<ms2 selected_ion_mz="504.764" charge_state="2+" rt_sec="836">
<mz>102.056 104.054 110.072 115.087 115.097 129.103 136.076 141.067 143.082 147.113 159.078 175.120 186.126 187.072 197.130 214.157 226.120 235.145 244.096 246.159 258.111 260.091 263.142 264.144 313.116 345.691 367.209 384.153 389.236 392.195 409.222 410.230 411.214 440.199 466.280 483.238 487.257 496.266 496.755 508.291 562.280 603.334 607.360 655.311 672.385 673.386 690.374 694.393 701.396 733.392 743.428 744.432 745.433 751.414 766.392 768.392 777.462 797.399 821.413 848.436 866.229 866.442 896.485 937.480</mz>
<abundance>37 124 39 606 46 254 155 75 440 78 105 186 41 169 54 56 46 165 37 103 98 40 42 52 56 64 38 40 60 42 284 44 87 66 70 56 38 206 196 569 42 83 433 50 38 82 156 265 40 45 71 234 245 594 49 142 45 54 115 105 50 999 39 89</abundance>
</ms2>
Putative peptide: AADGSVVYAR
Conf.: high, 99%
Alternative assignments: none
Molecular formula: C43H69N13O15
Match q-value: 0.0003
Labelled peaks:
175.120 → y1
246.159 → y2
409.222 → y3
508.291 → y4
607.360 → y5
694.393 → y6
751.414 → y7
866.442 → y8
937.480 → y9
143.082 → b2
258.111 → b3
392.195 → y3-NH3
367.209 → y7-H2O++
848.436 → y8-H2O
384.153 → b5-H2O
115.087 → a2
159.078 → int(AD-CO)
187.072 → int(AD)
235.145 → int(VY-CO)
244.096 → int(ADG)
260.091 → int(DGS)
263.142 → int(VY)
136.076 → immonium Y

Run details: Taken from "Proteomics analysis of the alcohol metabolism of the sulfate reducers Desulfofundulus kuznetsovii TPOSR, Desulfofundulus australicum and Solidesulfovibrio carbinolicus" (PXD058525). Recorded for this sample: material: cells; genotype: wild type; treatment: electron donor: methanol; dose: 20 mM; medium: sulfate basal medium with cobalt and vitamin B12; time: mid-exponential phase. Proteins were cut into peptides with trypsin. Recorded with HCD fragmentation (instrument: Orbitrap Exploris 480).